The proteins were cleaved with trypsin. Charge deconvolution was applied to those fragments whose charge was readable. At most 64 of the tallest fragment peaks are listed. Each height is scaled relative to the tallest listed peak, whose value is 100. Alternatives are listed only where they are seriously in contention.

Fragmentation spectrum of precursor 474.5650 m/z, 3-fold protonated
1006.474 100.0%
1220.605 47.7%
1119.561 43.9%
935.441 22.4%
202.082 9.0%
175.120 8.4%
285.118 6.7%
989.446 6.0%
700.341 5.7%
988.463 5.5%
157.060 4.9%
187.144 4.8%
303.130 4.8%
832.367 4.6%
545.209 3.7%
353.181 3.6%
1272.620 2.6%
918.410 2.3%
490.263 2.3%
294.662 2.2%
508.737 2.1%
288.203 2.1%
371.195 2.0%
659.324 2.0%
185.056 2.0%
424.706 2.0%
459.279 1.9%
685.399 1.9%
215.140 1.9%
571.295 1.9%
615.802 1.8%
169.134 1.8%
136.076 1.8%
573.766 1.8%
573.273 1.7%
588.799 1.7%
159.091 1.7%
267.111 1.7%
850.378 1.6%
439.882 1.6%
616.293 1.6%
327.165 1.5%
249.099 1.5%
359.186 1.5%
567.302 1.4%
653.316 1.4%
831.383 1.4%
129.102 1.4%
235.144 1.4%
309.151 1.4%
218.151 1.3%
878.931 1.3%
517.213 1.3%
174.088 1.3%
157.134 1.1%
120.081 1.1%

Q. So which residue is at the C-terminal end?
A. Arginine, i.e. R.

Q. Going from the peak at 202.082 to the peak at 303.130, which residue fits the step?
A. The observed gap, 101.048, agrees with the residue mass of threonine (T), 101.048.

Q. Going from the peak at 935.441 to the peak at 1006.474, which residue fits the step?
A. Gap 71.033: alanine (A), residue mass 71.037.

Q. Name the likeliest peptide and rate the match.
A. SNTIASMEEAGRR, 0.99

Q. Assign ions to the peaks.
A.
174.09  a2
175.12  y1
185.06  b2-NH3
187.14  int(TI-CO)
202.08  b2
215.14  int(TI)
285.12  b3-H2O
294.66  y5++
303.13  b3
359.19  y6++
424.71  y7++
459.28  y4
571.30  y5-NH3
700.34  y6-NH3
831.38  y7-NH3
918.41  y8-NH3
935.44  y8
988.46  y9-H2O
989.45  y9-NH3
1006.47  y9
1119.56  y10
1220.61  y11

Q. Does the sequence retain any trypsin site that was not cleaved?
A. 1, after R12.

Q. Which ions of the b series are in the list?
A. b2 and b3.

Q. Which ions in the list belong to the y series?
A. y1, y4, y5, y6, y7, y8, y9, y10 and y11.